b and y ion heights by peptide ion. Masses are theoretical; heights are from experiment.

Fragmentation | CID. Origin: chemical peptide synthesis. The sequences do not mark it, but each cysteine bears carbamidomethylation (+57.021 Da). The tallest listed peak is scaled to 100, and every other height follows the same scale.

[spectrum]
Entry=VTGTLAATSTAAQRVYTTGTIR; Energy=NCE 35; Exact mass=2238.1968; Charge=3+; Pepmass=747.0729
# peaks
(359.193, 2) b4
(446.272, 3) y4
(455.753, 2) y8^2
(472.277, 7) b5
(533.804, 6) y9^2
(543.314, 5) b6
(547.320, 3) y5
(597.833, 5) y10^2
(614.351, 5) b7
(633.352, 8) y11^2
(648.367, 7) y6
(665.360, 17) b14^2
(668.870, 13) y12^2
(715.398, 32) b8
(719.394, 19) y13^2
(762.910, 26) y14^2
(796.426, 3) b16^2
(802.430, 2) b9
(811.431, 19) y7
(813.434, 46) y15^2
(846.949, 3) b17^2
(848.952, 74) y16^2
(884.471, 100) y17^2
(897.473, 1) b18^2
(910.499, 4) y8
(941.013, 34) y18^2
(974.515, 2) b11
(976.508, 2) b20^2
(991.537, 7) y19^2
(1020.048, 71) y20^2
(1066.600, 1) y9
(1070.572, 9) y21^2
(1173.611, 1) b13

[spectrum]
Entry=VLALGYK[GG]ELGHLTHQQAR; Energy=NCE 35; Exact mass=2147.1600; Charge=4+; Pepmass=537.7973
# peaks
(213.160, 4) b2
(284.197, 2) b3
(511.274, 1) y12^3
(524.276, 1) y9^2
(565.629, 3) y13^3
(584.636, 27) y14^3
(622.331, 18) y15^3
(645.339, 2) y11^2
(646.010, 100) y16^3
(683.704, 12) y17^3
(876.450, 3) y14^2

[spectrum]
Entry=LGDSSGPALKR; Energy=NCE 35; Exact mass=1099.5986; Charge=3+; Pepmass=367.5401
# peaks
(171.113, 7) b2
(286.140, 3) b3
(292.698, 4) y5^2
(321.208, 3) y6^2
(408.240, 16) y8^2
(465.754, 33) y9^2
(494.265, 100) y10^2

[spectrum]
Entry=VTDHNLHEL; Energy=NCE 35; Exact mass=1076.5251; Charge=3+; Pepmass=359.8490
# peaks
(201.123, 4) b2
(227.108, 2) b4^2
(313.169, 1) y5^2
(316.150, 2) b3
(381.698, 4) y6^2
(409.201, 3) b7^2
(439.212, 25) y7^2
(473.723, 5) b8^2
(489.736, 100) y8^2
(625.330, 1) y5

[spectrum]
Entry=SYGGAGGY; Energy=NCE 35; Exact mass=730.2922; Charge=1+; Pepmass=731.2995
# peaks
(239.103, 4) y2
(296.124, 8) y3
(308.124, 1) b3
(367.161, 11) y4
(424.183, 12) y5
(436.183, 36) b5
(481.204, 100) y6
(493.204, 19) b6
(550.226, 49) b7
(644.267, 4) y7

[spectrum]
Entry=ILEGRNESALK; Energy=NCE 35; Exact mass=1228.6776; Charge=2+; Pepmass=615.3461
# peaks
(227.175, 6) b2
(260.197, 12) y2
(331.234, 4) y3
(356.218, 2) b3
(406.717, 1) b7^2
(418.266, 26) y4
(437.741, 41) y8^2
(450.233, 2) b8^2
(485.751, 7) b9^2
(502.262, 23) y9^2
(542.293, 2) b10^2
(547.309, 2) y5
(558.804, 28) y10^2
(569.341, 4) b5
(661.352, 4) y6
(683.383, 3) b6
(812.426, 38) b7
(817.453, 2) y7
(874.474, 15) y8
(899.458, 10) b8
(970.495, 76) b9
(1003.517, 27) y9
(1083.579, 100) b10
(1116.601, 3) y10

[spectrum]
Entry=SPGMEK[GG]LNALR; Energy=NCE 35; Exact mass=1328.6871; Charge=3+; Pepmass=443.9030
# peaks
(175.119, 5) y1
(180.124, 2) y3^2
(185.092, 9) b2
(237.145, 3) y4^2
(242.114, 4) b3
(288.203, 18) y2
(293.687, 4) y5^2
(359.240, 33) y3
(373.154, 18) b4
(414.756, 100) y6^2
(429.213, 36) b7^2
(473.283, 64) y4
(479.277, 5) y7^2
(486.234, 8) b8^2
(502.197, 17) b5
(521.753, 8) b9^2
(544.798, 10) y8^2
(573.308, 58) y9^2
(578.295, 2) b10^2
(586.367, 13) y5
(621.835, 8) y10^2
(744.334, 4) b6
(857.419, 3) b7